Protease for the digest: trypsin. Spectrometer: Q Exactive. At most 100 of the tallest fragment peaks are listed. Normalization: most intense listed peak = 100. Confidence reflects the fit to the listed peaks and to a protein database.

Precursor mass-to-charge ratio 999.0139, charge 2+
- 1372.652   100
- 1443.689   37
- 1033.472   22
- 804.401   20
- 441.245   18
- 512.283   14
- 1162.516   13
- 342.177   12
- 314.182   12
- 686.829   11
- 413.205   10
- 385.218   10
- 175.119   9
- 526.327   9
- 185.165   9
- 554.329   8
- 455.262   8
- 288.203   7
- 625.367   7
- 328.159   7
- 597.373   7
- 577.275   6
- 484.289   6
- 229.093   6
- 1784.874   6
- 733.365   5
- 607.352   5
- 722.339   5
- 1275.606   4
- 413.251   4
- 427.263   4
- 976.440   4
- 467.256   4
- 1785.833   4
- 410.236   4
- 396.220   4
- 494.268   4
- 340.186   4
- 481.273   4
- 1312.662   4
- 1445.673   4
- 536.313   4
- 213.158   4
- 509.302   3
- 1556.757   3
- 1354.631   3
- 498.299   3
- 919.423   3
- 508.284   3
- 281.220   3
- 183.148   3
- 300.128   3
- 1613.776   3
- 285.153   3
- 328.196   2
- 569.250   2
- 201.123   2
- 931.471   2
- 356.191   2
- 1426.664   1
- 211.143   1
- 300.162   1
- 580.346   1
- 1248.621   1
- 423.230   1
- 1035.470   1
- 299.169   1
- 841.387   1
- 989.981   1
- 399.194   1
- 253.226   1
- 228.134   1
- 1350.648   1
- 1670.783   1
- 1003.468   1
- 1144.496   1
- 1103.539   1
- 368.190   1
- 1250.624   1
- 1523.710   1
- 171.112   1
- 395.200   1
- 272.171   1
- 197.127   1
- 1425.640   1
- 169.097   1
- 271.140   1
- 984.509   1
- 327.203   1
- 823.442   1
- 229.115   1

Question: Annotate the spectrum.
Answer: 175.119 [y1 +R] | 288.203 [y2 +L] | 577.275 [y4 +C[Carbamidomethyl]E] | 733.365 [y6 +GV] | 804.401 [y7 +A] | 919.423 [y8 +D] | 1033.472 [y10 +GG] | 1162.516 [y11 +E] | 1275.606 [y12 +L] | 1372.652 [y13 +P] | 686.829 [y13++] | 1443.689 [y14 +A] | 213.158 [b2 +VI] | 327.203 [b4 +GG] | 441.245 [b6 +GG] | 554.329 [b7 +I] | 625.367 [b8 +A] | 1144.496 [y11-H2O] | 1354.631 [y13-H2O] | 1426.664 [y14-NH3] | 423.230 [b6-H2O] | 536.313 [b7-H2O] | 607.352 [b8-H2O] | 185.165 [a2] | 413.251 [a6] | 597.373 [a8] | 169.097 [int. AP] | 171.112 [int. IG] | 183.148 [int. PL-CO] | 211.143 [int. PL] | 228.134 [int. IGG] | 229.093 [int. GGGG] | 285.153 [int. IGGG] | 299.169 [int. GGIA] | 340.186 [int. PLE]

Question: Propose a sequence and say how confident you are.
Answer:
1) VIGGGGIAPLEGGDAGVC[Carbamidomethyl]ELR	high

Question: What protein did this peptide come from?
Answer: Acetyltransferase, GNAT family (MXAN_6424, Q1CYH5), residues 67 to 87.

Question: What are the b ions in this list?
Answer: b2, b4, b6, b7 and b8.

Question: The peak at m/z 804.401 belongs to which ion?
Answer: The peak at m/z 804.401 is y7: the last 7 residues (AGVCELR), charge 1+.

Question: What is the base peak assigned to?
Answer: That's y13 at m/z 1372.652, in other words the last 13 residues (PLEGGDAGVCELR), charge 1+.